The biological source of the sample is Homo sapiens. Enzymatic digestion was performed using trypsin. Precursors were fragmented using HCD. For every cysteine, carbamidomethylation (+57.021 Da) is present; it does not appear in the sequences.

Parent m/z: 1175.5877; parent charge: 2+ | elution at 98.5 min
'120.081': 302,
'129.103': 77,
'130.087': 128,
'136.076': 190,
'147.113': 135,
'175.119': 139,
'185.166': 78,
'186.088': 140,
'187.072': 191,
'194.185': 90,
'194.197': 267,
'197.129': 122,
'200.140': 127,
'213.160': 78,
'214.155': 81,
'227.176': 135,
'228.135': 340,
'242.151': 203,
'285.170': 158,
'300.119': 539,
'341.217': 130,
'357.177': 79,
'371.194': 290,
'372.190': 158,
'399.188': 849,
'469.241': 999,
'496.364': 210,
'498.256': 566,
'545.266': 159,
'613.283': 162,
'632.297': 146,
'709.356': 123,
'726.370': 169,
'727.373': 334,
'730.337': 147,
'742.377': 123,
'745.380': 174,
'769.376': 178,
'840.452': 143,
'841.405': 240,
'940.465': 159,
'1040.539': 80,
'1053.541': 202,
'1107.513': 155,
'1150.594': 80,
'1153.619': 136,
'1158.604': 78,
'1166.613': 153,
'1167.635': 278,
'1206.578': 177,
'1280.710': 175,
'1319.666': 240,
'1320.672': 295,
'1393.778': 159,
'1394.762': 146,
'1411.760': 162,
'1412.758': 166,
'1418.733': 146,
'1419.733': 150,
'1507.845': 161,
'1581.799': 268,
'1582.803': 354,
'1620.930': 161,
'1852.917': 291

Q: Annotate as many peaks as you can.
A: 147.113 (y1 +K), 841.405 (y7), 1107.513 (y9 +EH), 1206.578 (y10 +V), 1319.666 (y11 +L), 1418.733 (y12 +V), 1581.799 (y13 +Y), 1852.917 (y16 +GDV), 300.119 (b3 +[Acetyl]-AAD), 399.188 (b4 +V), 498.256 (b5 +V), 769.376 (b8 +GDV), 129.103 (y1-H2O), 130.087 (y1-NH3), 371.194 (a4), 120.081 (imm(F)), 136.076 (imm(Y)), 1320.672 (y11 M+1), 1419.733 (y12 M+1), 1582.803 (y13 M+1)

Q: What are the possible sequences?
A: [Acetyl]-AADVVGDVYVLVEHPFEYTGK (0.98)

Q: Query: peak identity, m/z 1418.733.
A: m/z 1418.733 = y12; the last 12 residues (VLVEHPFEYTGK), charge 1+.

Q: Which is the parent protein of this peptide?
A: Rho GTPase-activating protein 27 (ARHGAP27, Q6ZUM4), residues 2 to 22.